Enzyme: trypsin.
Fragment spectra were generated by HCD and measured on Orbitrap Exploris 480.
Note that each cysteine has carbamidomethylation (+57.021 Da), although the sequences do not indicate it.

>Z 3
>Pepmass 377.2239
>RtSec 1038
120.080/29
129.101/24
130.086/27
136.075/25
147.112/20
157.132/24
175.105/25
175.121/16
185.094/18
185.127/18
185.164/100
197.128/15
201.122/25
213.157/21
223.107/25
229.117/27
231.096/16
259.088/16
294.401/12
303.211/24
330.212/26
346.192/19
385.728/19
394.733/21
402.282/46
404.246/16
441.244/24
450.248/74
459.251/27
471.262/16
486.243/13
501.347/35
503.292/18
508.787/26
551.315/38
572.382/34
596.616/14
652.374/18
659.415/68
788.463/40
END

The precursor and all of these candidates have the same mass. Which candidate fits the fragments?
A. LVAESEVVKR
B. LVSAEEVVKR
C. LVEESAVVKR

Choice C, LVEESAVVKR. The number of matched b and y ions is 7 for A, 7 for B and 12 for C.

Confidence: 0.99
Peak labels:
ion	m/z
a2+	185.164
y8-H2O++	450.248
y6+	659.415
y3+	402.282
y7+	788.463
y4+	501.347
y5+	572.382
internal VE	229.117
y8++	459.251
y9++	508.787
y6++	330.212
internal VE-CO	201.122
y2+	303.211
b2+	213.157
y7++	394.733
y7-H2O++	385.728
y1+	175.121